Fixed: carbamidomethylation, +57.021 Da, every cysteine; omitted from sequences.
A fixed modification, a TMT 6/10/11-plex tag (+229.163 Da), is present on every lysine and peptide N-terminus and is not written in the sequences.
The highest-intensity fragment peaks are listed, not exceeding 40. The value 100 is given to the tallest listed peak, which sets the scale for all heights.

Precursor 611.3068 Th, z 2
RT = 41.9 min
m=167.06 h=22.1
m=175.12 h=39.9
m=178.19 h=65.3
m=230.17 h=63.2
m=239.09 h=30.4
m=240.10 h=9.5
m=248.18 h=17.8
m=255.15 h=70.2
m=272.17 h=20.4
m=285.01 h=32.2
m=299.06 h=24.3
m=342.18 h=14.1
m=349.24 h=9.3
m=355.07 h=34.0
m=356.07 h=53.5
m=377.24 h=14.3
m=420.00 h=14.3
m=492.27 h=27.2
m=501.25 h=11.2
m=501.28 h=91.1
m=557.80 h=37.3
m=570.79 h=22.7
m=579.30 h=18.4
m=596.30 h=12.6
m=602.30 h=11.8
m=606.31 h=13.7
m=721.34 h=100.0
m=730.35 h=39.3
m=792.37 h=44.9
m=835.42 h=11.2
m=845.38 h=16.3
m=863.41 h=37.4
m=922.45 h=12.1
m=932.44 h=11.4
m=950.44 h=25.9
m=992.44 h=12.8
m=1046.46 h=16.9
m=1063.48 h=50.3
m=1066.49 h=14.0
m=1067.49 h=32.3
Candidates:
1. FDNDAASPR [99%]
Modifications: only the fixed ones | Calculated monoisotopic mass: 1220.5989 Da | Mass error: +0.2 ppm | Explained intensity: 56% | Cleavages seen: 8 of 8 | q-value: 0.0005 | From protein: HLA class I histocompatibility antigen, alpha chain E (HLA-E, P13747) | Species: Homo sapiens | Precursor neutral mass: 1220.599 Da
Ions assigned:
175.12	y1
272.17	y2
501.28	y5
730.35	y7
845.38	y8
377.24	b1
492.27	b2
606.31	b3
721.34	b4
792.37	b5
863.41	b6
950.44	b7
255.15	y2-NH3
342.18	y3-NH3
932.44	b7-H2O
349.24	a1
835.42	a6
922.45	a7
602.30	p-H2O^2+
230.17	whole tag

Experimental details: Taxon: Homo sapiens. The enzyme used for digestion was trypsin. The peptide ions were fragmented by HCD; the mass spectrometer was Q Exactive.